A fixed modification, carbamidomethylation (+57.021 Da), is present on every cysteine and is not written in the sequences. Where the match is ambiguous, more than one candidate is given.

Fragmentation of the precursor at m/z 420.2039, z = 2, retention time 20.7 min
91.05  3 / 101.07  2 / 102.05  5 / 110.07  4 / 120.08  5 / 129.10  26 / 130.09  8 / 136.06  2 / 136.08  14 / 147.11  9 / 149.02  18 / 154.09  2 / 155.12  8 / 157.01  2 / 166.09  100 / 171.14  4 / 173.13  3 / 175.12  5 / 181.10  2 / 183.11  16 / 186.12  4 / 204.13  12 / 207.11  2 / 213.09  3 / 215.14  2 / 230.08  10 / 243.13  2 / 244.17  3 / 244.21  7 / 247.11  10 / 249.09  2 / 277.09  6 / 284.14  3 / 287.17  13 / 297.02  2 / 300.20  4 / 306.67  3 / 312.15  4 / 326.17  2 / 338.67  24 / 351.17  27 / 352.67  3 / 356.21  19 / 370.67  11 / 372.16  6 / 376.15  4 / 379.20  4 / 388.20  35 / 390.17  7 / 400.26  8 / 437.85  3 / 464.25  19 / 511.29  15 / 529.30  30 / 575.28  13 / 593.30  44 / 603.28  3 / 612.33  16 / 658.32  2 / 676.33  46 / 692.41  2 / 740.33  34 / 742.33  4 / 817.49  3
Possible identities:
  VM(+15.99)EIM(+15.99)GK: 99%
Modified residues: oxidation on M2 and oxidation on M5 | Molecular formula: C34H62N8O12S2 | Theoretical neutral mass: 838.3929 Da | Intensity explained: 58% | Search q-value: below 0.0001
What each peak is: 147.11 is y1 | 204.13 is y2 | 351.17 is y3 | 464.25 is y4 | 593.30 is y5 | 740.33 is y6 | 370.67 is y6++ | 247.11 is b2 | 376.15 is b3 | 129.10 is y1-H2O | 130.09 is y1-NH3 | 186.12 is y2-H2O | 287.17 is y3-CH4SO | 400.26 is y4-CH4SO | 529.30 is y5-CH4SO | 575.28 is y5-H2O | 676.33 is y6-CH4SO | 338.67 is y6-CH4SO++ | 183.11 is b2-CH4SO | 312.15 is b3-CH4SO | 388.20 is precursor-CH4SO++ | 372.16 is internal-M(+15.99)EI-H2O | 390.17 is internal-M(+15.99)EI | 102.05 is Imm-E

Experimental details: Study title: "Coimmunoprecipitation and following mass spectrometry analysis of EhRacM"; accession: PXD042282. The sample material stems from Entamoeba histolytica HM-1:IMSS. The study asks which proteins bind the Rho small GTPase EhRacM, a negative regulator of macropinocytosis in Entamoeba histolytica. HA-tagged EhRacM and an empty HA vector (mock) were expressed in trophozoites, crosslinked, and immunoprecipitated with anti-HA. Three independent co-IP pairs were analysed by shotgun proteomics. Recorded for this sample: strain: HM-1:IMSS; material: trophozoites; genotype: HA-EhRacM overexpression; treatment: DSP crosslinking; medium: BIS medium; extract: anti-HA co-immunoprecipitation eluate. The peptides come from proteins digested with trypsin. The instrument in this experiment was Orbitrap Fusion Lumos.